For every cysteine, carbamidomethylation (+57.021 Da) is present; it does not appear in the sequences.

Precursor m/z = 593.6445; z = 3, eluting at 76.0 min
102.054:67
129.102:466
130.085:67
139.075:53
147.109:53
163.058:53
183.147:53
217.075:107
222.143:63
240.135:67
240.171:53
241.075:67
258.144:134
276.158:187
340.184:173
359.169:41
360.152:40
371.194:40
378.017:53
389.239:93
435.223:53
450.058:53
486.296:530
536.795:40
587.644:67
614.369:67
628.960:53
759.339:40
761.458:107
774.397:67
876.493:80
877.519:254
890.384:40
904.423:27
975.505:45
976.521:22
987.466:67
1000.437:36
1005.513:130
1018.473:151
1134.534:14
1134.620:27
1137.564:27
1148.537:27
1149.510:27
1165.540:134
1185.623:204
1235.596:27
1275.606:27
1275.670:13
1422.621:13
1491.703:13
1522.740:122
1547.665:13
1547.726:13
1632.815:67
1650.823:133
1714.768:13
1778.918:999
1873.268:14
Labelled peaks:
276.158  y2+
389.239  y3+
486.296  y4+
761.458  y6+
876.493  y7+
1005.513  y8+
1235.596  y10+
1522.740  y13+
1650.823  y14+
129.102  b2++
774.397  b7+
1018.473  b9+
1165.540  b10+
1632.815  b14+
130.085  y1-NH3+
258.144  y2-H2O+
240.171  b2-NH3+
1275.606  b11-H2O+
587.644  p-H2O+++
1778.918  p+
102.054  immonium E
Assignment: KKTDATEEDFKPIEK [0.99]
Formula: C78H127N19O28
Theoretical neutral mass: 1777.9098 Da
Error: +1.1 ppm
Matched intensity: 64%
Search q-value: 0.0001
Neutral mass: 1777.912 Da

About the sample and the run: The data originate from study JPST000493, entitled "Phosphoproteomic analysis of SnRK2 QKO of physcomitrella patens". The sample: organism: Physcomitrella patens. Proteins were proteolysed with trypsin. The mass spectrometer was TripleTOF 5600.